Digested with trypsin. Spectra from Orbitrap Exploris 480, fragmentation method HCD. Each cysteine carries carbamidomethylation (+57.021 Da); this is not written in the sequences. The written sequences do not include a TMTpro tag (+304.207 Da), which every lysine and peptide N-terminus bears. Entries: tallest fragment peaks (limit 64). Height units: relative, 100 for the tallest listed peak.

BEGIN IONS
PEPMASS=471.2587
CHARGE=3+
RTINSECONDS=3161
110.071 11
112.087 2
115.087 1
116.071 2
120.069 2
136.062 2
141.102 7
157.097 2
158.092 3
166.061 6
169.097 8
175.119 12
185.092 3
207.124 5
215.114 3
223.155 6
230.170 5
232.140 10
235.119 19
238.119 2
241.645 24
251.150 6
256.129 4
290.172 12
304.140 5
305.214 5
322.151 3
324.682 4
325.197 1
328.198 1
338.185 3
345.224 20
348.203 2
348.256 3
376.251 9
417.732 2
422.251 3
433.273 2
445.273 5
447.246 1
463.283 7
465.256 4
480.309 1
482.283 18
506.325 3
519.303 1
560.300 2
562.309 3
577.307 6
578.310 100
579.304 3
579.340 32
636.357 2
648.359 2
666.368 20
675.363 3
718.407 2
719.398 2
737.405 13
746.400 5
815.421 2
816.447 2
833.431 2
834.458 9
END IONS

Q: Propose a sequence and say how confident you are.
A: ASDPASPHIGR (prob. 0.99)

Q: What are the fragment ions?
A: y1 = 175.119, y2 = 232.140, y3 = 345.224, y4 = 482.283, y4++ = 241.645, y5 = 579.340, y5++ = 290.172, y6 = 666.368, y7 = 737.405, y8 = 834.458, y8++ = 417.732, b1 = 376.251, b2 = 463.283, b3 = 578.310, b4 = 675.363, b5 = 746.400, b6 = 833.431, y1-NH3 = 158.092, y2-NH3 = 215.114, y3-NH3 = 328.198, y5-NH3 = 562.309, y6-H2O = 648.359, y6-H2O++ = 324.682, y7-H2O = 719.398, y8-H2O = 816.447, b2-H2O = 445.273, b3-H2O = 560.300, b6-H2O = 815.421, a1 = 348.256, a5 = 718.407, precursor-H2O+++ = 465.256, internal PA-CO = 141.102, internal SP-CO = 157.097, internal PA = 169.097, internal SP = 185.092, internal PH-CO = 207.124, internal HI-CO = 223.155, internal PH = 235.119, internal PAS-H2O = 238.119, internal HI = 251.150, internal PAS = 256.129, internal SPH-H2O = 304.140, internal SPH = 322.151, internal PHI = 348.203, imm(H) = 110.071, imm(R-NH3) = 112.087, whole tag = 305.214

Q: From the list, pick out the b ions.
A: b1, b2, b3, b4, b5 and b6.